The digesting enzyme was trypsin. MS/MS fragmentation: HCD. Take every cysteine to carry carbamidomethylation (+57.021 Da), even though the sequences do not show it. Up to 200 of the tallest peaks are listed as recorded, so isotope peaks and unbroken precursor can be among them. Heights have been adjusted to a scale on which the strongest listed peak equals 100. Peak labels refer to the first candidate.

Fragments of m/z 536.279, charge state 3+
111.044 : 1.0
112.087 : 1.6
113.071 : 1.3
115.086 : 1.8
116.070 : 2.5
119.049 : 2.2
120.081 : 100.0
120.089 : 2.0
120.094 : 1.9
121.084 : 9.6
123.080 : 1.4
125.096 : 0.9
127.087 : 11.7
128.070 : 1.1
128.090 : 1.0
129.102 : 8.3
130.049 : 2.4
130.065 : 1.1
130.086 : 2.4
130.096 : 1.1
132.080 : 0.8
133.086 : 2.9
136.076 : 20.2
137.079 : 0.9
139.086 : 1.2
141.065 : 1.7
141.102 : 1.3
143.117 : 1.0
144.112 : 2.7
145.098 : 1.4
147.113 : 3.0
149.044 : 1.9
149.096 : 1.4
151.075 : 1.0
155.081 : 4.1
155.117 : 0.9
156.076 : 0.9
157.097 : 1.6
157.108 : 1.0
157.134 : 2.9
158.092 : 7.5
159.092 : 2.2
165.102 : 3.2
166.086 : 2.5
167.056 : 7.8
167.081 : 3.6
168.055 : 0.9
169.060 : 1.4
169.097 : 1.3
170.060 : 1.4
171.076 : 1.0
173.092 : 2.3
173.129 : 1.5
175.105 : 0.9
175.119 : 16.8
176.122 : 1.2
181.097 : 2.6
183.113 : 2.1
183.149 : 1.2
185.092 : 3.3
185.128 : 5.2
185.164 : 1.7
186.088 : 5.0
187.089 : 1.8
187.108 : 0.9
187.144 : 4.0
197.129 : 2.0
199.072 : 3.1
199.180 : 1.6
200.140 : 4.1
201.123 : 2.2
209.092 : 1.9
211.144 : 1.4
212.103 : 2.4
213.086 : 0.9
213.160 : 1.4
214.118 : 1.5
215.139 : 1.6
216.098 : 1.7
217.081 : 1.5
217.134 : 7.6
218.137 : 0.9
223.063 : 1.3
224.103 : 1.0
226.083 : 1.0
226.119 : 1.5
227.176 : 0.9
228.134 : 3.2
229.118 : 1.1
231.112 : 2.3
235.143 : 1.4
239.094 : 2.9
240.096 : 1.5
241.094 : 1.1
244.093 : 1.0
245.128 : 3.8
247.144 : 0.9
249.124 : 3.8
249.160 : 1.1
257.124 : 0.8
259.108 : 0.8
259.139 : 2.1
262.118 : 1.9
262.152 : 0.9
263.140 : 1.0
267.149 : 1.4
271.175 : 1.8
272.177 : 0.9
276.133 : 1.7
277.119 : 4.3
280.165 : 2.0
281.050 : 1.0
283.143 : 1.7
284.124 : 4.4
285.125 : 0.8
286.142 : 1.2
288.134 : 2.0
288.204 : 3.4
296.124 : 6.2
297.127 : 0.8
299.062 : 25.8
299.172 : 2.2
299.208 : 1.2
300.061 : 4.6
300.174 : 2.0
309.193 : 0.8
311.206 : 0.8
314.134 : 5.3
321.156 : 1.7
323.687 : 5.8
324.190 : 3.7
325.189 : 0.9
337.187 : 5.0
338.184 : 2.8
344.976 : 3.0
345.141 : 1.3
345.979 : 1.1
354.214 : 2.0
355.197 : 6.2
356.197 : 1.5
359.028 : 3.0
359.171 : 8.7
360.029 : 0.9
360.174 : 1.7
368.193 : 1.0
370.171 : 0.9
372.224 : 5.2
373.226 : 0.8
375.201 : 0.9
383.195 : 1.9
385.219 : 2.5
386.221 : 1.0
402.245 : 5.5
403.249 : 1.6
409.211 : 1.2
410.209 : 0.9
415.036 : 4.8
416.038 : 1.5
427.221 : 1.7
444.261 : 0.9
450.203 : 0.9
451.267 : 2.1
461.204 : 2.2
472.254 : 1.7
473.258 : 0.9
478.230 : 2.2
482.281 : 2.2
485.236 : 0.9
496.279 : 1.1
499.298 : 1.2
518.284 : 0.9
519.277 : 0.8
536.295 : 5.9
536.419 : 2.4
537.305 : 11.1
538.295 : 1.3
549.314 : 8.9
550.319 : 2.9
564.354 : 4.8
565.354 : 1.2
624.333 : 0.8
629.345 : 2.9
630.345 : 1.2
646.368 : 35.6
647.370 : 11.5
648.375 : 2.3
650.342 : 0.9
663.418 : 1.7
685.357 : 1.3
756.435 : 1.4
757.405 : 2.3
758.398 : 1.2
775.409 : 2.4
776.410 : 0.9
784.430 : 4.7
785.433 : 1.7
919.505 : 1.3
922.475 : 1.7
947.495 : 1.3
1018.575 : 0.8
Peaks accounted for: imm R-NH3 = 112.087, imm F = 120.081, imm F isotope = 121.084, a(1) = 144.112, int(PS-CO) = 157.097, y(1)-H2O = 157.108, y(1)-NH3 = 158.092, int(PS-H2O) = 167.081, int(SL-CO) = 173.129, y(1) = 175.119, y(1) isotope = 176.122, int(SL-H2O) = 183.113, int(LP-CO) = 183.149, int(PS) = 185.092, int(SE-H2O) = 199.072, int(NL-CO) = 200.140, int(SL) = 201.123, int(LP) = 211.144, int(SE) = 217.081, int(PF-CO) = 217.134, int(PF-CO) isotope = 218.137, int(NL) = 228.134, b(4)++ = 235.143, int(PF) = 245.128, int(EF-CO) = 249.124, int(EF-H2O) = 259.108, b(2) = 259.139, int(FN) = 262.118, y(2)-NH3 = 271.175, int(EF) = 277.119, y(2) = 288.204, int(PSE-H2O) = 296.124, int(PSE-H2O) isotope = 297.127, int(PSE) = 314.134, y(5)++ = 323.687, y(5)++ isotope = 324.190, b(3)-H2O = 354.214, b(3)-NH3 = 355.197, b(3)-NH3 isotope = 356.197, int(PFN) = 359.171, int(PFN) isotope = 360.174, b(3) = 372.224, b(3) isotope = 373.226, int(FNL) = 375.201, y(3)-NH3 = 385.219, y(3)-NH3 isotope = 386.221, y(3) = 402.245, y(3) isotope = 403.249, int(LPSE) = 427.221, b(4)-H2O = 451.267, int(PSEF) = 461.204, int(PFNL) = 472.254, int(PFNL) isotope = 473.258, b(5)-H2O = 538.295, y(4) = 549.314, y(4) isotope = 550.319, y(5)-NH3 = 629.345, y(5)-NH3 isotope = 630.345, y(5) = 646.368, y(5) isotope = 647.370, y(5) 2nd isotope = 648.375, b(6) = 685.357, y(6)-H2O = 757.405, y(6) = 775.409, y(6) isotope = 776.410, y(7) = 922.475
First choice: K[Carbamyl]SLPSEFEPFNLR
Assignment confidence: 80%
Next best: [Carbamyl]-KSLPSEFEPFNLR (10%)